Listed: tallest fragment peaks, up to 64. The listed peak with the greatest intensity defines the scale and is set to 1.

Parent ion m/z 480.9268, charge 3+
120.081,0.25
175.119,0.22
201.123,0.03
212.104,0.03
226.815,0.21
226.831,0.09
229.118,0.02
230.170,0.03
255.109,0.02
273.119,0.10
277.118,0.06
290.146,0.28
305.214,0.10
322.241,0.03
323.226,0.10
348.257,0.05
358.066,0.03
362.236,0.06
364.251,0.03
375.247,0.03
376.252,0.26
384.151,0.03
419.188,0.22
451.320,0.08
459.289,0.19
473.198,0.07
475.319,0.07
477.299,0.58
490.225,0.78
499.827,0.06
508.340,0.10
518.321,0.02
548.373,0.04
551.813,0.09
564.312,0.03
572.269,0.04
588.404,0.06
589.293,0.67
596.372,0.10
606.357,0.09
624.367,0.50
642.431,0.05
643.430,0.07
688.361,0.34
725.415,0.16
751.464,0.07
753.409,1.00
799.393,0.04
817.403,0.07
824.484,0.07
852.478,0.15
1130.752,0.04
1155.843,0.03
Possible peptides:
#1 [TMTpro]-ATFEVVAEDR, 0.99
Mods: a TMTpro tag on the N-terminus; Chemical formula: C57[13C]7H102N14[15N]2O21; Share of listed intensity explained: 81%; Bond coverage: 9 of 9; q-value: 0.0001; From protein: Trigger factor (tig, Q6MH01); Location: 149-158; Taxon: Bdellovibrio bacteriovorus; Stretches of unproven order: none
Identified fragments:
120.081,0.25 (imm(F))
175.119,0.22 (y1)
201.123,0.03 (internal-EV-CO)
212.104,0.03 (n/a)
226.815,0.21 (n/a)
226.831,0.09 (n/a)
229.118,0.02 (internal-EV)
230.170,0.03 (n/a)
255.109,0.02 (n/a)
273.119,0.10 (y2-NH3)
277.118,0.06 (internal-FE)
290.146,0.28 (y2)
305.214,0.10 (whole tag)
322.241,0.03 (n/a)
323.226,0.10 (n/a)
348.257,0.05 (a1)
358.066,0.03 (n/a)
362.236,0.06 (n/a)
364.251,0.03 (n/a)
375.247,0.03 (n/a)
376.252,0.26 (b1)
384.151,0.03 (n/a)
419.188,0.22 (y3)
451.320,0.08 (n/a)
459.289,0.19 (b2-H2O)
473.198,0.07 (y4-NH3)
475.319,0.07 (n/a)
477.299,0.58 (b2)
490.225,0.78 (y4)
499.827,0.06 (n/a)
508.340,0.10 (n/a)
518.321,0.02 (n/a)
548.373,0.04 (n/a)
551.813,0.09 (n/a)
564.312,0.03 (n/a)
572.269,0.04 (y5-NH3)
588.404,0.06 (n/a)
589.293,0.67 (y5)
596.372,0.10 (a3)
606.357,0.09 (b3-H2O)
624.367,0.50 (b3)
642.431,0.05 (n/a)
643.430,0.07 (n/a)
688.361,0.34 (y6)
725.415,0.16 (a4)
751.464,0.07 (n/a)
753.409,1.00 (b4)
799.393,0.04 (y7-H2O)
817.403,0.07 (y7)
824.484,0.07 (a5)
852.478,0.15 (b5)
1130.752,0.04 (n/a)
1155.843,0.03 (n/a)

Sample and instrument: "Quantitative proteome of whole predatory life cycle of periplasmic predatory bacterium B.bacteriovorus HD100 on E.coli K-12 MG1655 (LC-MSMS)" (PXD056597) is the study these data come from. Organism(s): Bdellovibrio bacteriovorus HD100. Conditions of this sample: strain: HD100 and K-12 MG1655; material: cell pellet; genotype: wild type; medium: Ca/HEPES buffer. Digestion was done with trypsin. Mass spectrometer used: Orbitrap Fusion Lumos.